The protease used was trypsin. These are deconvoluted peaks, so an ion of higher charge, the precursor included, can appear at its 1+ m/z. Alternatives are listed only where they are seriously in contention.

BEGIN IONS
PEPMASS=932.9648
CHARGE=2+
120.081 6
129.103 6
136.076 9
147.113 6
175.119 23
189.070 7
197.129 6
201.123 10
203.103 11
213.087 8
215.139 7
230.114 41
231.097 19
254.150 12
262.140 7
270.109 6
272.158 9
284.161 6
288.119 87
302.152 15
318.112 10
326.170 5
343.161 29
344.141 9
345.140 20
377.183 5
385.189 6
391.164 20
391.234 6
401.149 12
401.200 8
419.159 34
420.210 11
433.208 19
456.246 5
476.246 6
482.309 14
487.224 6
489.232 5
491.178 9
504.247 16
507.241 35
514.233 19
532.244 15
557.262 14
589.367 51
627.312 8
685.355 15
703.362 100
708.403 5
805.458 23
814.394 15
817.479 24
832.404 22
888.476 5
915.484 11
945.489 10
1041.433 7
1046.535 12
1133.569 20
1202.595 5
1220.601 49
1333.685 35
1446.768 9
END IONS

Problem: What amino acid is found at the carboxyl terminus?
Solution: That is lysine (K).

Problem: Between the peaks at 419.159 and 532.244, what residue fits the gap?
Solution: The gap is 113.085, which matches leucine or isoleucine (L/I), residue mass 113.084.

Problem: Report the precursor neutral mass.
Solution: By the relation M = (m/z − 1.00728) × 2, M is 1863.915 Da.

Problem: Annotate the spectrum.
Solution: 703.362 (y7); 288.119 (b3); 1220.601 (y12); 507.241 (y5); 1333.685 (y13); 419.159 (b4); 832.404 (y8); 1133.569 (y11); 391.164 (a4); 231.097 (b2); 514.233 (b5-H2O); 504.247 (a5); 685.355 (y7-H2O); 532.244 (b5); 814.394 (y8-H2O); 302.152 (int. GMI); 1046.535 (y10); 401.149 (b4-H2O); 420.210 (y4); 203.103 (a2); 201.123 (int. IS); 945.489 (y9); 318.112 (int. EGM); 1446.768 (y14); 627.312 (b6-H2O); 213.087 (b2-H2O); 215.139 (int. TI); 262.140 (y2); 189.070 (int. GM); 284.161 (int. PVS); 270.109 (b3-H2O); 147.113 (y1); 197.129 (int. PV); 129.103 (y1-H2O); 1202.595 (y12-H2O); 326.170 (int. EPV); 489.232 (y5-H2O)

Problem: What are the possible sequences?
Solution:
* TEGMIISSTIEPVSGTDK | near certain

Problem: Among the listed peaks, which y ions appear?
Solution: y1, y2, y4, y5, y7, y8, y9, y10, y11, y12, y13 and y14.

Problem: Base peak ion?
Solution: At m/z 703.362: y7, corresponding to the last 7 residues (PVSGTDK), charge 1+.

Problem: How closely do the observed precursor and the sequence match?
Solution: The calculated m/z equals 932.9641; accordingly, the error equals +0.8 ppm.

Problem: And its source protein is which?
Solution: Protein lava lamp-like (LOC118263635, A0A9R0CWJ0, Spodoptera frugiperda), residues 1826 to 1843 (other genes whose proteins hold it: 1).